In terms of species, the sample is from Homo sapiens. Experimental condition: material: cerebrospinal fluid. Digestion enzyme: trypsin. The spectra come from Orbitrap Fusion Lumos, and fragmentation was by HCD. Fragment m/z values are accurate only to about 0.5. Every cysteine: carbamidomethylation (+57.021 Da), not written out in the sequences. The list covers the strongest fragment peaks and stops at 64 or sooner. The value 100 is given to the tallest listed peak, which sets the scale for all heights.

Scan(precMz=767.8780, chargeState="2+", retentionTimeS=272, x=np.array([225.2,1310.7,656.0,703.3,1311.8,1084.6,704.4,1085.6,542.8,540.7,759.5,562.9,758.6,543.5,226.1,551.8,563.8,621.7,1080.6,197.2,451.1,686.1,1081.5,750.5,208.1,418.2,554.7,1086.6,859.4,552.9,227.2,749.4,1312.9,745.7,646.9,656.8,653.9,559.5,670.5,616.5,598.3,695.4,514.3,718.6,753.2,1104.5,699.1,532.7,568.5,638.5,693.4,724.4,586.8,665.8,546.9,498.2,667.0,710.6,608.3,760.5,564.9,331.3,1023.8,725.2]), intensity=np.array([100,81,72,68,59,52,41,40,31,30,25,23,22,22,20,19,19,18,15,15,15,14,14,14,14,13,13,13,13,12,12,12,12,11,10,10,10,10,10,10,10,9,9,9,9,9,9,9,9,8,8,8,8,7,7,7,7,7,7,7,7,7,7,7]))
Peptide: SHPEPQTPKDSPSK
Confidence: firm
Also possible: nothing close
Modifications: none
Formula: C65H103N19O24
Calculated monoisotopic mass: 1533.7423 Da
Precursor mass error: -0.6 ppm
Intensity explained: 46%
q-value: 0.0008
Protein match: Trans-Golgi network integral membrane protein 2 (TGOLN2, O43493)
Residues: 56-69
Protein's organism: Homo sapiens
Observed mass: 1533.741 Da
What each peak is:
331.3 → y3
418.2 → y4
758.6 → y7
859.4 → y8
1084.6 → y10
542.8 → y10++
1310.7 → y12
656.0 → y12++
724.4 → y13++
225.2 → b2
451.1 → b4
559.5 → b10++
646.9 → y12-H2O++
197.2 → a2
749.4 → a7
1085.6 → y10 13C
1311.8 → y12 13C